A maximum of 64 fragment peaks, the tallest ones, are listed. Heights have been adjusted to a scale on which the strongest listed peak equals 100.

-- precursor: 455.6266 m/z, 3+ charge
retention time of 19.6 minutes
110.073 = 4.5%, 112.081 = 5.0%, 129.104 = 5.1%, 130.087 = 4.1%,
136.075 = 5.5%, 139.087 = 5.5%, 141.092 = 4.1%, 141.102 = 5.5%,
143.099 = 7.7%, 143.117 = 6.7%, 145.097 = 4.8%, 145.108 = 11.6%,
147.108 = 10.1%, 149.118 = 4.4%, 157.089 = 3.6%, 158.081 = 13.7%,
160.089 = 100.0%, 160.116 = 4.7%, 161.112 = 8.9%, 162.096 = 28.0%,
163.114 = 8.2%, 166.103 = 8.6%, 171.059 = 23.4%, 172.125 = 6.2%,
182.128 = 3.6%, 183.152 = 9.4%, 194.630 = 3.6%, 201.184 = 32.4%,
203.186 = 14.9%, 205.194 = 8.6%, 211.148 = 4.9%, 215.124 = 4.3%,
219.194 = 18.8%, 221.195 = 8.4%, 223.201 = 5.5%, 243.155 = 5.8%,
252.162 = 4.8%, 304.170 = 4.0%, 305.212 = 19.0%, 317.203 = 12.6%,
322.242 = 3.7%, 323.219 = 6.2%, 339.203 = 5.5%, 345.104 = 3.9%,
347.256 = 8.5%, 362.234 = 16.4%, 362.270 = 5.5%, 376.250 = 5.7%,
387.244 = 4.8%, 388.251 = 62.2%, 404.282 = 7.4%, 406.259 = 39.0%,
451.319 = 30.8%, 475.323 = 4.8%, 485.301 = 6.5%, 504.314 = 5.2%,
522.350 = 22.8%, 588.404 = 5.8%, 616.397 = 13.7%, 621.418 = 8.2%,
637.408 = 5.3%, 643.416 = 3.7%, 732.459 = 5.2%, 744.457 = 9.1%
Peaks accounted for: {"y1 +K(+304.21)": 451.32, "y2 +A": 522.35, "y3 +V": 621.42, "b1 +(+304.21)-T": 406.26, "b3 +PL": 616.40, "b4 +Q": 744.46, "y4-NH3": 732.46, "b2-H2O": 485.30, "a2": 475.32, "a3": 588.40, "whole tag": 305.21}
Assignment: (+304.21)-TPLQVAK(+304.21)
Estimated probability: 99%
PTMs: an iTRAQ 8-plex tag on the N-terminus and an iTRAQ 8-plex tag on K7 | Formula: C48[13C]14H109N15[15N]2O16 | Calculated mass: 1363.8649 Da | Mass error: -5.0 ppm | Matched intensity: 22% | Bonds covered: 5 of 6 | Neutral mass: 1363.858 Da | Order taken from the database: P2-L3

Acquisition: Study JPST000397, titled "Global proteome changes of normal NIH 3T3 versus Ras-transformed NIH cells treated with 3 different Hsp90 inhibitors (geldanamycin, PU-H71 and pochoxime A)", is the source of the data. Source species: Mus musculus. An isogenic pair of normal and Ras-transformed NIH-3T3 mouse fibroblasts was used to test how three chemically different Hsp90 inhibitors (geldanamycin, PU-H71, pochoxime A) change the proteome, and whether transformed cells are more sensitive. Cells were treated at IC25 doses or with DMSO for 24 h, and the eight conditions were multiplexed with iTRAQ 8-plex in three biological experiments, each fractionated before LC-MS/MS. Peptides were produced with trypsin as the protease. Acquisition was done on TripleTOF 5600.